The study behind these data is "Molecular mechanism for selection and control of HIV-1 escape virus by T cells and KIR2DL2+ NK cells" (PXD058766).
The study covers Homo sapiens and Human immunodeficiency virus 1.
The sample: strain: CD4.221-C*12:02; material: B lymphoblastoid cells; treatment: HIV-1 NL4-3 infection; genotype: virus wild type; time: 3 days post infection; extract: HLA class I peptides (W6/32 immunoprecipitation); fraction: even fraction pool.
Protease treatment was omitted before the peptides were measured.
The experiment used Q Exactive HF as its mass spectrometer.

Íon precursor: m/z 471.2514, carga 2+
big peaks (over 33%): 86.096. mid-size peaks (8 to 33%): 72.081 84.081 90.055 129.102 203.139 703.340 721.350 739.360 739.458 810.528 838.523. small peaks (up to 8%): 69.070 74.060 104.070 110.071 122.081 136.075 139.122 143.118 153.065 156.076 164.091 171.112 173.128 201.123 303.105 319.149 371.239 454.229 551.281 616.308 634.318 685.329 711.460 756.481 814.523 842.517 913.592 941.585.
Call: KAYSTTSIA (probable)
Calculated monoisotopic mass: 940.4866 Da
Intensity explained: 49%
Bond coverage: 3 of 8
Measured neutral mass: 940.488 Da
Identified fragments: y1 90.06; y2 203.14; b5 551.28; b7 739.36; b6-H2O 634.32; b7-H2O 721.35; internal SI-CO 173.13; internal SI 201.12; Imm-T 74.06; Imm-K-NH3 84.08; Imm-L/I 86.10; Imm-Y 136.08